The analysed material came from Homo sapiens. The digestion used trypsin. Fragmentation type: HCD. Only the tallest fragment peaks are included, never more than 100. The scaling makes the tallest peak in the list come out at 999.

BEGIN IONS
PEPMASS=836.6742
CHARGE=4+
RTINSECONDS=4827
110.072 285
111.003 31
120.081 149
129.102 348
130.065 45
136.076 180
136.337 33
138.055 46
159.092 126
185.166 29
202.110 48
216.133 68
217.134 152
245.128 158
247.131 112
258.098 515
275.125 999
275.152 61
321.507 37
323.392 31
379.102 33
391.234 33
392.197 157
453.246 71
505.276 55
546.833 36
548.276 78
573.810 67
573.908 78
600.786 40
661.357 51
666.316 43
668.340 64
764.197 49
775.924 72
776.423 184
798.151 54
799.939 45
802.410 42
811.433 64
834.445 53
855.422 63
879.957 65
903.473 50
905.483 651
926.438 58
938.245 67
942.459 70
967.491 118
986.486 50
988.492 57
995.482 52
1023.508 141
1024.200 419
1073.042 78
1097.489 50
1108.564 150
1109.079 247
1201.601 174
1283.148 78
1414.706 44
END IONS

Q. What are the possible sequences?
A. HHPFFLYWAVDATHAPVYASKPFLGTSQR
Match confidence: very strong

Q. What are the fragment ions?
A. {"548.276": "y5", "661.357": "y6", "905.483": "y8", "453.246": "y8²⁺", "775.924": "y14²⁺", "811.433": "y15²⁺", "879.957": "y16²⁺", "1023.508": "y19²⁺", "1073.042": "y20²⁺", "1108.564": "y21²⁺", "1201.601": "y22²⁺", "1283.148": "y23²⁺", "802.410": "y28⁴⁺", "275.125": "b2", "666.316": "b5", "942.459": "b7", "995.482": "b17²⁺", "986.486": "b17-H2O²⁺", "247.131": "a2", "216.133": "internal SK", "217.134": "internal PF-CO", "245.128": "internal PF", "392.197": "internal PFF", "505.276": "internal PFFL", "668.340": "internal PFFLY", "110.072": "H immonium", "120.081": "F immonium", "136.076": "Y immonium", "159.092": "W immonium"}